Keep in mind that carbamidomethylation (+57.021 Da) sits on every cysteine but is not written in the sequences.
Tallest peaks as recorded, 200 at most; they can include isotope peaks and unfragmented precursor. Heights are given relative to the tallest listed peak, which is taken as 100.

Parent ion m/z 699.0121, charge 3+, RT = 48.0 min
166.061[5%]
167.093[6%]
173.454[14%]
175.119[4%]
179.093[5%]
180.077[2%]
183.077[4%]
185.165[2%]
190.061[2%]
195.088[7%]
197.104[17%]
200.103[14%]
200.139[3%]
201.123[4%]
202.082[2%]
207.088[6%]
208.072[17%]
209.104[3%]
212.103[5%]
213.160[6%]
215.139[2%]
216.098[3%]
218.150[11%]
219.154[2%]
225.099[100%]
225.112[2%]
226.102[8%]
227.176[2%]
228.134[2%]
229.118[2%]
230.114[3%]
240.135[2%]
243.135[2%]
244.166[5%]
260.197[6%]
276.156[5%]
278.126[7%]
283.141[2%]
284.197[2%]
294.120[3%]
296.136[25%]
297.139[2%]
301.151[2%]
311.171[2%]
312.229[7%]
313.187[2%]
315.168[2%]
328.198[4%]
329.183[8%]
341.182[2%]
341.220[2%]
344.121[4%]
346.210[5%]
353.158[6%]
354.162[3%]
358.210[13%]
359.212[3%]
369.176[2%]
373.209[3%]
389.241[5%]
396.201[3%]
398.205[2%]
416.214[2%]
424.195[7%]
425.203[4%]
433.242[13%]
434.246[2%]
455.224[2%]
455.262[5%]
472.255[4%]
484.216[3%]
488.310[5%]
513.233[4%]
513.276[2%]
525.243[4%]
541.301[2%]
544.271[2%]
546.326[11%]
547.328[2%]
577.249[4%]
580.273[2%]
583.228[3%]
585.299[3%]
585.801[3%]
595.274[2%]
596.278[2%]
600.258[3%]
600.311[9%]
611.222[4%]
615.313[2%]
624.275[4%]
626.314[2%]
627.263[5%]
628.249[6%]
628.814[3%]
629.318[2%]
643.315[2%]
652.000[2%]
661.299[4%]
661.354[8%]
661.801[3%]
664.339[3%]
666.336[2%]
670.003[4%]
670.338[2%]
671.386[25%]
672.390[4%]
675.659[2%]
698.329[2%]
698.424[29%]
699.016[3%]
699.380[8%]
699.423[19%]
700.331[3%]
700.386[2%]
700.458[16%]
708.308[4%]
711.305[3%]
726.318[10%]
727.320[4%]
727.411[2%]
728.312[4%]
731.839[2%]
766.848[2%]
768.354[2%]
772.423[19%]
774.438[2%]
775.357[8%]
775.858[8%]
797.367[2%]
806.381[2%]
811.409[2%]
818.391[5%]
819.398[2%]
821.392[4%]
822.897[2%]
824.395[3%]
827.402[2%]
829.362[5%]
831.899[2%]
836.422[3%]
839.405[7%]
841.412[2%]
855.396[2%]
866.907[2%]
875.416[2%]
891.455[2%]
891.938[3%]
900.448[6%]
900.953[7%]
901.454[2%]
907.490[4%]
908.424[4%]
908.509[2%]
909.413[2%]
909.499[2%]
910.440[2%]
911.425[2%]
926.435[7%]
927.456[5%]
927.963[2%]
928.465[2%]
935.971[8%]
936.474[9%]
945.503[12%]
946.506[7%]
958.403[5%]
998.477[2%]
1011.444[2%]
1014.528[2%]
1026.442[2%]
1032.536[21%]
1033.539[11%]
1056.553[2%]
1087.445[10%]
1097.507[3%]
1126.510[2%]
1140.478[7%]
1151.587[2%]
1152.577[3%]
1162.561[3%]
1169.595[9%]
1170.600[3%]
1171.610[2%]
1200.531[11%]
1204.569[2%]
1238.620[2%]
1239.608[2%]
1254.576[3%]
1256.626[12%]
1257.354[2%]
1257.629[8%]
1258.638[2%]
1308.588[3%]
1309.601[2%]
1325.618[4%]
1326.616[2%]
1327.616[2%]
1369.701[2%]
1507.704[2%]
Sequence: SHAGATSNISHSGNIDLSQAK [secure, 99%]
Modified residues: none
Mass error: +2.6 ppm
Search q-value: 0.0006
Taxon: Fusobacterium nucleatum
Peptide ends: one end was not made by the enzyme
Order not shown by the fragments: S7-N8, G13-N14, A20-K21
Assignments: 225.099 is b2; 296.136 is b3; 1032.536 is y10; 197.104 is a2; 200.103 is int QA; 433.242 is y4; 945.503 is y9; 1256.626 is y12; 1033.539 is y10 iso1; 218.150 is y2; 546.326 is y5; 726.318 is b8; 936.474 is y19^2+ iso1; 1169.595 is y11; 661.354 is y6; 329.183 is y3-NH3; 1257.629 is y12 iso1; 775.858 is b16^2+ iso1; 775.357 is b16^2+; 226.102 is b2 iso1; 935.971 is y19^2+; 424.195 is b5; 900.953 is y18^2+ iso1; 278.126 is b3-H2O; 926.435 is b10; 839.405 is b9; 946.506 is y9 iso1; 207.088 is b2-H2O; 353.158 is b4; 900.448 is y18^2+; 346.210 is y3; 927.456 is y19-NH3^2+; 212.103 is int GAT-H2O; 708.308 is b8-H2O; 908.424 is b10-H2O; 328.198 is y3-H2O; 661.299 is b14^2+; 821.392 is b9-H2O; 525.243 is b6; 201.123 is y2-NH3; 727.320 is b8 iso1; 670.003 is y20^3+; 200.139 is y2-H2O; 661.801 is b14^2+ iso1; 216.098 is int SQ; 585.299 is y11^2+; 1170.600 is y11 iso1; 209.104 is int HA; 585.801 is y11^2+ iso1; 836.422 is y16^2+; 354.162 is b4 iso1; 699.016 is p^3+; 396.201 is a5; 628.814 is y12^2+; 230.114 is int GAT; 1152.577 is y11-NH3; 891.938 is y18-NH3^2+; 315.168 is int SNI; 866.907 is b18-NH3^2+; 416.214 is y4-NH3; 434.246 is y4 iso1; 1171.610 is y11 iso2; 901.454 is y18^2+ iso2; 228.134 is int NI; 766.848 is b16-NH3^2+; 301.151 is int AGAT; 909.413 is b10-NH3; 831.899 is b17^2+; 927.963 is y19-NH3^2+ iso1; 1014.528 is y10-H2O; 629.318 is y12^2+ iso1; 1151.587 is y11-H2O; 811.409 is a9; 229.118 is int ID; 547.328 is y5 iso1; 875.416 is b18^2+; 202.082 is int SN; 670.338 is y20^3+ iso1; 297.139 is b3 iso1; 1239.608 is y12-NH3; 1258.638 is y12 iso2; 822.897 is b17-H2O^2+; 595.274 is b13-H2O^2+; 774.438 is y7; 1369.701 is y13; 928.465 is y19-NH3^2+ iso2; 219.154 is y2 iso1; 1238.620 is y12-H2O

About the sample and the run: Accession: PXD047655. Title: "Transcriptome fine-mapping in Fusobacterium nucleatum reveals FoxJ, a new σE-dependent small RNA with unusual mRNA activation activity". Sample species: Fusobacterium nucleatum subsp. nucleatum ATCC 23726. Sample conditions: strain: ATCC 23726; material: cells; genome: NZ_CP028109.1. Proteolysis was carried out with trypsin. Spectra from Orbitrap Fusion, fragmentation method HCD.